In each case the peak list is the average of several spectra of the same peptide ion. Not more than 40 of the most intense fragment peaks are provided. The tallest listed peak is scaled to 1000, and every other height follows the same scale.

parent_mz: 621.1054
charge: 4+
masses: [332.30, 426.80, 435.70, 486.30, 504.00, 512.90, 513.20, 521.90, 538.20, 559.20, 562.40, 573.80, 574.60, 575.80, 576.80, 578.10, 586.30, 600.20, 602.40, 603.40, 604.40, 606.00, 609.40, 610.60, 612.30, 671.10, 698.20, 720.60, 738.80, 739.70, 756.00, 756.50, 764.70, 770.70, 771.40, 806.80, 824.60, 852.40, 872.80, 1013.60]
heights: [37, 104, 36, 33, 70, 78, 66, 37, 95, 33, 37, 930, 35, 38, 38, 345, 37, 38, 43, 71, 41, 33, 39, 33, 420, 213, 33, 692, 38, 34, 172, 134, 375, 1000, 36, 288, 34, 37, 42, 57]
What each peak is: 770.70 [y22 3+], 720.60 [y13 2+], 806.80 [y15 2+], 671.10 [y12 2+], 756.00 [y14 2+], 538.20 [y15 3+], 852.40 [b9-H2O]
Assignment: ATPLSLCALTAVDQSVLLLKPEAK
Reliability: 0.90
Runners-up: none
Explained intensity: 42%
Stretches of unproven order: A1-T2, P3-L9, D13-K24

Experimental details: The sample originates from Rattus norvegicus. These are CID spectra. Expect fragment mass errors of up to 0.5 m/z.